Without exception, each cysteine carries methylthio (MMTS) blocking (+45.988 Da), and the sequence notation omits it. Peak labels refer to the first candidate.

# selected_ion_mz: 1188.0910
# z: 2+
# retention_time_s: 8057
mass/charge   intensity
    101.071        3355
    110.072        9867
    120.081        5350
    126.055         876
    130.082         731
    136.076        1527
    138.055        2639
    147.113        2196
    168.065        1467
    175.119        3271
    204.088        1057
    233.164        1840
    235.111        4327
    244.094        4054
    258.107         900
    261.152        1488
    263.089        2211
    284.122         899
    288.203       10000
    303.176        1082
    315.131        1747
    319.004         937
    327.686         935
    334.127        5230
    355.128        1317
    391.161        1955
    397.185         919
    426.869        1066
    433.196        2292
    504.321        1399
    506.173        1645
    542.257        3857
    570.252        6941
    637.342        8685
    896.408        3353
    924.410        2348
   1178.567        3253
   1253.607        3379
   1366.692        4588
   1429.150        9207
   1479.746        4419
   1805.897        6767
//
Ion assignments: [(147.113, "y1"), (504.321, "y4"), (263.089, "b2"), (334.127, "b3"), (433.196, "b4"), (570.252, "b5"), (896.408, "b8"), (1253.607, "b11"), (1366.692, "b12"), (542.257, "a5"), (101.071, "imm. Q"), (110.072, "imm. H"), (120.081, "imm. F")]
Plausible peptides:
1. CIAVHPTQPFILTSSDDMLIK, 90%
Modifications: only the fixed ones | Precursor mass error: -2.5 ppm | Explained intensity: 40% | Bond coverage: 9 of 20 | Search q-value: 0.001 | Protein: Coatomer subunit beta' (COPB2, A0A8V1A960) | Location: 116-136 | Protein's organism: Gallus gallus | Order taken from the database: C1-I2, P6-Q8, P9-I11, T13-D17, M18-I20

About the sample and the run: Organism(s): Gallus gallus. Recorded for this sample: strain: specific-pathogen-free White Leghorn; material: spleen; time: 4 days post-infection. Proteins were proteolysed with trypsin. These spectra were measured on Q Exactive.